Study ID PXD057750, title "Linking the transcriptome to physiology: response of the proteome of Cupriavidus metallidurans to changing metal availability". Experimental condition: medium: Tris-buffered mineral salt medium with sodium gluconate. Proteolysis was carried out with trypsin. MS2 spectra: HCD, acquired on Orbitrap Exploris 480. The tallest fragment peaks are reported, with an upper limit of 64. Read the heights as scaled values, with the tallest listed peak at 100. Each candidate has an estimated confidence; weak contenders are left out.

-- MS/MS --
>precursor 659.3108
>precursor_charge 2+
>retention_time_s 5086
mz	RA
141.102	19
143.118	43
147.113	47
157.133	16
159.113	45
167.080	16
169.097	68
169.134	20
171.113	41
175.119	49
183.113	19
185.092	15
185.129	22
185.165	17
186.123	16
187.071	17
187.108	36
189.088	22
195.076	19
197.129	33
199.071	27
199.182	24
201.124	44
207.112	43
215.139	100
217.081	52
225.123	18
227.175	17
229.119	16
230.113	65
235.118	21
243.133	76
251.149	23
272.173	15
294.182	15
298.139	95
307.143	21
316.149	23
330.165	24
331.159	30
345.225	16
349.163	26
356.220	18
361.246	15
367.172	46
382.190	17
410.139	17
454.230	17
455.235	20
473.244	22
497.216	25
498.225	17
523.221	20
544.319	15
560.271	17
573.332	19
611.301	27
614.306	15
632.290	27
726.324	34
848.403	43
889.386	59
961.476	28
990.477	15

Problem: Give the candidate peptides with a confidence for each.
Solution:
1. VSELYDMIHPN, 0.99

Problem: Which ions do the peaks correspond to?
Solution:
a2: 159.11
b2-H2O: 169.10
b2: 187.11
y2: 230.11
b3-H2O: 298.14
b3: 316.15
internal SEL: 330.17
y3-H2O: 349.16
y3: 367.17
internal MIH: 382.19
internal YDM: 410.14
internal DMIH: 497.22
internal LYDM: 523.22
y5: 611.30
y6: 726.32
y7: 889.39

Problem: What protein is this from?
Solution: Antioxidant protein LsfA (Rmet_2654, Q1LJZ7), residues 104 to 114.

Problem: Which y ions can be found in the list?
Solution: y2, y3, y5, y6 and y7.